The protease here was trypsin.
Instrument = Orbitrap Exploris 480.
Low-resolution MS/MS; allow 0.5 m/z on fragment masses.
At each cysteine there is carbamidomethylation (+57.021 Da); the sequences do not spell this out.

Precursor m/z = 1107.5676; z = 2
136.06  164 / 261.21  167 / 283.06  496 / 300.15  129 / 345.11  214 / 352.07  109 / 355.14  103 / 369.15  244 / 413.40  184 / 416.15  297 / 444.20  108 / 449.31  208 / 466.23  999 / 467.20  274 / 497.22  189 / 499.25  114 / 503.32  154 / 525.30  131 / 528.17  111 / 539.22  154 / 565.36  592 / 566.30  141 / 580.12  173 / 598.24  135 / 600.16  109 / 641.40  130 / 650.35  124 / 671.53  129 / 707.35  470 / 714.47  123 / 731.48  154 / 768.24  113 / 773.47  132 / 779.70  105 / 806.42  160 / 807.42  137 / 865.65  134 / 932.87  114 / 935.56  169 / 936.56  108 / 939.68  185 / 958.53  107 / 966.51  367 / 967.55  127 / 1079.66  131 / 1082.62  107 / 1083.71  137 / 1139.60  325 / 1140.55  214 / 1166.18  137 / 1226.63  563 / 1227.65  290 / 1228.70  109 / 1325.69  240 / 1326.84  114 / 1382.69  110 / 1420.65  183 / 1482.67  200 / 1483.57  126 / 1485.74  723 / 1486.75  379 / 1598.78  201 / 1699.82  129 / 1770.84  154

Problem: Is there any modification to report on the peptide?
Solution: No modification to report.

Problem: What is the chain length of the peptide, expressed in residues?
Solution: Peptide length = 22 residues.

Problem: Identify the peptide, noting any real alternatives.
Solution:
1) TGEGVATICVSGFAALDVPPPR: 99%

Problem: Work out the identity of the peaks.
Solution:
| m/z | ion |
|---|---|
| 369.15 | y(3) |
| 466.23 | y(4) |
| 565.36 | y(5) |
| 935.56 | y(9) |
| 1082.62 | y(10) |
| 1139.60 | y(11) |
| 1226.63 | y(12) |
| 1325.69 | y(13) |
| 1485.74 | y(14) |
| 1598.78 | y(15) |
| 1699.82 | y(16) |
| 1770.84 | y(17) |
| 345.11 | b(4) |
| 444.20 | b(5) |
| 449.31 | y(4)-17 |
| 497.22 | b(6)-18 |
| 598.24 | b(7)-18 |
| 416.15 | a(5) |
| 467.20 | y(4) isotope |
| 566.30 | y(5) isotope |
| 936.56 | y(9) isotope |
| 1140.55 | y(11) isotope |
| 1227.65 | y(12) isotope |
| 1326.84 | y(13) isotope |
| 1486.75 | y(14) isotope |

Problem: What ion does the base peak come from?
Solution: Peak at m/z 466.23, assigned y(4): the last 4 residues (PPPR), charge 1+.